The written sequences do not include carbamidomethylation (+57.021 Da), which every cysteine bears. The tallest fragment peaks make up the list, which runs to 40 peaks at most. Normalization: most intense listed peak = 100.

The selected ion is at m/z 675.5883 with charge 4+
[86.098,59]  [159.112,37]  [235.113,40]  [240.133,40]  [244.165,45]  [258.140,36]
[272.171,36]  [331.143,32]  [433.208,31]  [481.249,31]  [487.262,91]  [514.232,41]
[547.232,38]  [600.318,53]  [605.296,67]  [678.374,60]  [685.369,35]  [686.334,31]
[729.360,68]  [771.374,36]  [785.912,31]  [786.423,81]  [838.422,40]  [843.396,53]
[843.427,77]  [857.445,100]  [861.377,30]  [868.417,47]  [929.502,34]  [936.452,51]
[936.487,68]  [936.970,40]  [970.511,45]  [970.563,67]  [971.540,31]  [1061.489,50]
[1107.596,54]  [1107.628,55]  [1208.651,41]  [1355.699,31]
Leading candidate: LGCEVLGVSVDSQFTHLAWINTPR
Reliability: secure
Alternatives: nothing close
Chemical formula: C120H187N33O36S
Calculated mass: 2698.3537 Da
Precursor error: -11.0 ppm
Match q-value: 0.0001
Protein: Peroxiredoxin-2 (PRDX2, P32119)
Position in protein: 68-91
Protein's organism: Homo sapiens
Residues the ladder does not order: L1-C3, E4-G7, S9-V10, S12-Q13, L17-A18, W19-I20, N21-T22, P23-R24
Fragment ions: imm L/I at 86.098; y2 at 272.171; b3 at 331.143; y4 at 487.262; y11^2 at 678.374; b7 at 729.360; y13^2 at 785.912; y6 at 786.423; y14^2 at 843.427; y16^2 at 936.487; y8 at 970.563; y9 at 1107.596; y10 at 1208.651; y11 at 1355.699

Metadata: The biological source of the sample is Homo sapiens. Sample conditions: strain: 201B7 induced pluripotent stem cell line (passage 32); material: cell lysate tryptic digest. Digest: trypsin. The experiment used TripleTOF 5600 as its mass spectrometer.